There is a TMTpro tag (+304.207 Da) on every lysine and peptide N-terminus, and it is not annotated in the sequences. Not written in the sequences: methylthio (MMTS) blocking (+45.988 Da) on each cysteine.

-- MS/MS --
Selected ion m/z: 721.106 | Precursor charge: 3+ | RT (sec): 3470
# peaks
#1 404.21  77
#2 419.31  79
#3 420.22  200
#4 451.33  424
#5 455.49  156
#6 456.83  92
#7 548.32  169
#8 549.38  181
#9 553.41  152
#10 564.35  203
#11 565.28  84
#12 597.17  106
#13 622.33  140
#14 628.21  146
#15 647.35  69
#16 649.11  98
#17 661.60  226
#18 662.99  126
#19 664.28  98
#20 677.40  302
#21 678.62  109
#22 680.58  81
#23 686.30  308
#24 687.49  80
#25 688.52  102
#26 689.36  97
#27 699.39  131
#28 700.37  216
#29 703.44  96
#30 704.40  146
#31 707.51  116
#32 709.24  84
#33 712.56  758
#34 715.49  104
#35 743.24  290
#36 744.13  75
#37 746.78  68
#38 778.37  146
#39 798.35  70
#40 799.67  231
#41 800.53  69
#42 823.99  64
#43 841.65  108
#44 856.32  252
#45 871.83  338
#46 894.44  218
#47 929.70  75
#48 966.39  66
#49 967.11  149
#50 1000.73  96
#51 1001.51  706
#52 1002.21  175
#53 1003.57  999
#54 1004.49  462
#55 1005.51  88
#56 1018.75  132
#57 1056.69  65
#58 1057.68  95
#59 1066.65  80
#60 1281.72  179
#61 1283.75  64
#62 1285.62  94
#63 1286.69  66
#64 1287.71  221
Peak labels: y1 +K 451.33, y2 +I 564.35, y3 +I 677.40, y6 +SEY 1056.69, y10^2 871.83, b1 +D 420.22, b3^2 +GK 455.49, b5^2 +PV 553.41, b6^2 +S 597.17, b7^2 +E 661.60, b8^2 +Y 743.24, b9^2 +I 799.67, b10^2 +I 856.32, y2 iso1 565.28
Candidate: DGKPVSEYIIK, near certain, 99%
Modifications: only the fixed ones | Molecular formula: C81[13C]21H168N16[15N]6O27 | Theoretical neutral mass: 2160.2976 Da | Share of listed intensity explained: 27% | Bond coverage: 8 of 10 | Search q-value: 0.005 | Protein match: Biorientation of chromosomes in cell division protein 1-like 1 (BOD1L1, Q8NFC6) | Position in protein: 805-815 | Species: Homo sapiens | Order not fixed by the main ion series: G2-K3, P4-V5

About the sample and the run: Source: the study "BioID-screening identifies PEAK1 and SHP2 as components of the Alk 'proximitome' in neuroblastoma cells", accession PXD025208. The biological material was derived from Homo sapiens. Sample conditions: strain: neuroblastoma cell line expressing inducible ALK-BirA*; material: cells; extract: streptavidin pull-down of biotinylated proteins. Proteolytic enzyme: trypsin. The fragmentation method was CID, and the measurements were made on Orbitrap Fusion Lumos. Fragment masses are of low resolution, good to about 0.5 m/z.